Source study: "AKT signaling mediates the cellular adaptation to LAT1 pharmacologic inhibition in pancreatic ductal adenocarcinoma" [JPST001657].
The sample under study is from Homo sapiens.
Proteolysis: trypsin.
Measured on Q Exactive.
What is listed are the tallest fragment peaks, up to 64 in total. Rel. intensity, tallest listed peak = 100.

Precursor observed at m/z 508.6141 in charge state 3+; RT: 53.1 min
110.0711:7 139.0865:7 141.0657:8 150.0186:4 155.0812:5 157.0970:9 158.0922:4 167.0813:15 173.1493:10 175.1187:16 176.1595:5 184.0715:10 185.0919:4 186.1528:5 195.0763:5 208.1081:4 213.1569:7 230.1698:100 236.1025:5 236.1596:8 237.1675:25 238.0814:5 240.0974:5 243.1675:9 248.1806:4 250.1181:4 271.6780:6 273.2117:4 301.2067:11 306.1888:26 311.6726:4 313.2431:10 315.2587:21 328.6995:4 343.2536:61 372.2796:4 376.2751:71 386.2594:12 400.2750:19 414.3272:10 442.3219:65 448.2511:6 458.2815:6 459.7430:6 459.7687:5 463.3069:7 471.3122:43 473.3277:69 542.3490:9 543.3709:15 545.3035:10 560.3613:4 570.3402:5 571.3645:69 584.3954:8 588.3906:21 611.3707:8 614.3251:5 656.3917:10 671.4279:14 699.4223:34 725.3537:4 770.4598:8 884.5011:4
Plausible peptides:
#1 (+229.16)-LVEQANS(+79.97)PK(+229.16) (prob. 0.99)
Calculated monoisotopic mass: 1522.8162 Da
Bonds covered: 8 of 8
Source protein: Pre-mRNA-splicing factor SLU7 (SLU7, O95391)
Position in protein: 209-217
Species: Homo sapiens
Peak labels: 230.1698 [whole tag], 376.2751 [y1], 473.3277 [y2], 571.3645 [b3], 442.3219 [b2], 343.2536 [b1], 699.4223 [b4], 237.1675 [y2^2+], 315.2587 [a1], 543.3709 [a3], 671.4279 [a4], 414.3272 [a2], 656.3917 [y4-H3PO4], 542.3490 [y3-H3PO4], 770.4598 [b5], 271.6780 [y3-H3PO4^2+], 884.5011 [b6], 328.6995 [y4-H3PO4^2+]